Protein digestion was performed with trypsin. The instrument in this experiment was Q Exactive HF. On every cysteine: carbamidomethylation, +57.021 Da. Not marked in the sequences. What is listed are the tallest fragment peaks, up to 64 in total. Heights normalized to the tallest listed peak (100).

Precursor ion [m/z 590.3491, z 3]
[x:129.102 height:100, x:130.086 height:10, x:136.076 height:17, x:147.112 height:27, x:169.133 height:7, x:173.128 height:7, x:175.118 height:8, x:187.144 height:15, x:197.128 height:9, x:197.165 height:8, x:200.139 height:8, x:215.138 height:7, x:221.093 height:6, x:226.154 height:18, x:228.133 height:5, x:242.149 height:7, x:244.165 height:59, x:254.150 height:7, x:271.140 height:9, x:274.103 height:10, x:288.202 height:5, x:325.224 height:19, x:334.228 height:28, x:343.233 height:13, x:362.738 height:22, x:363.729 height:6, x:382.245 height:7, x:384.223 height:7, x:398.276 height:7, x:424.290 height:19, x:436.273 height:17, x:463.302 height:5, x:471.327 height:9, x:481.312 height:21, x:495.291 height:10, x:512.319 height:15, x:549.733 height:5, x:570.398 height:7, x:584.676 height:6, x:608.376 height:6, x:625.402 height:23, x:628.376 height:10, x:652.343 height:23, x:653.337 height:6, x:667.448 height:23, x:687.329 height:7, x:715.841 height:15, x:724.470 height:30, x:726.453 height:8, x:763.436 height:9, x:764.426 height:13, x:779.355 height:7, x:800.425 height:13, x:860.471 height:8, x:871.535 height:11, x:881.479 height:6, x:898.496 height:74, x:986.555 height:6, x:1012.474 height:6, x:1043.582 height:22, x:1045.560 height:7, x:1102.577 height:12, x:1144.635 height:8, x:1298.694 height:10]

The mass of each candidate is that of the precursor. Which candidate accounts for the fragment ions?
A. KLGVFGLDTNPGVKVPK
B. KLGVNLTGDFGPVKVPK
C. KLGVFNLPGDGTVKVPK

KLGVNLTGDFGPVKVPK, labeled B. The number of matched b and y ions is 12 for A, 25 for B and 9 for C.

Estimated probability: 99%
Ion assignments: 129.10 [y1-H2O+] | 898.50 [b9+] | 244.17 [y2+] | 724.47 [y7+] | 334.23 [y6++] | 147.11 [y1+] | 667.45 [y6+] | 625.40 [b6+] | 1043.58 [y10+] | 362.74 [y7++] | 325.22 [y3-H2O+] | 424.29 [internal-PVKV] | 226.15 [y2-H2O+] | 436.27 [y8++] | 187.14 [internal-LT-CO] | 512.32 [b5+] | 343.23 [y3+] | 764.43 [y15++] | 1102.58 [b11+] | 871.54 [y8+] | 495.29 [b5-NH3+] | 130.09 [y1-NH3+] | 1298.69 [b13+] | 274.10 [internal-TGD] | 471.33 [y4+] | 197.13 [internal-PV] | 763.44 [b15++] | 271.14 [internal-GVN] | 1144.64 [y11+] | 726.45 [b7+] | 200.14 [internal-NL-CO] | 384.22 [internal-LGVN] | 398.28 [b4+] | 1045.56 [b10+] | 169.13 [internal-PV-CO] | 254.15 [internal-GPV] | 215.14 [internal-LT] | 382.25 [internal-GPVK] | 570.40 [y5+] | 363.73 [b7++] | 881.48 [b9-NH3+] | 584.68 [precursor-NH3+++] | 608.38 [b6-NH3+] | 986.56 [y9+] | 228.13 [internal-NL]